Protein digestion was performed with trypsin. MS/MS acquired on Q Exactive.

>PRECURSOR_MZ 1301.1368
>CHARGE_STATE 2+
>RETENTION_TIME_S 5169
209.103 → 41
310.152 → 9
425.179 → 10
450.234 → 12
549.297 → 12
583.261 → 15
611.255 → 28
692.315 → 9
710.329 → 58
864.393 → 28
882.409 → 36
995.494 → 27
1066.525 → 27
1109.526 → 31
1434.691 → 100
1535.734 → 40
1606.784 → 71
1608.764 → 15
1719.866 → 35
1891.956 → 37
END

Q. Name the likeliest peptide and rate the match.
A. AHTDWVTAIATPIDNSDMIVTSSR (prob. 99%)

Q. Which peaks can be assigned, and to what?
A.
m/z 1434.69: y13
m/z 1606.78: b15
m/z 710.33: b6
m/z 209.10: b2
m/z 1535.73: y14
m/z 1891.96: y18
m/z 882.41: b8
m/z 1719.87: y16
m/z 1109.53: y10
m/z 611.26: b5
m/z 864.39: b8-H2O
m/z 995.49: b9
m/z 1066.53: b10
m/z 583.26: a5
m/z 549.30: y5
m/z 450.23: y4
m/z 425.18: b4
m/z 692.32: b6-H2O
m/z 310.15: b3

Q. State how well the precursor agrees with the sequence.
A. m/z (calc) = 1301.1343; error = +1.9 ppm.

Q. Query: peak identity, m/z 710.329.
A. The ion observed at m/z 710.329 is b6. It represents the first 6 residues (AHTDWV), charge 1+.

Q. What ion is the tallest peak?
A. m/z 1434.691: y13, the last 13 residues (PIDNSDMIVTSSR), charge 1+.

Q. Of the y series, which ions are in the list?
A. y4, y5, y10, y13, y14, y16 and y18.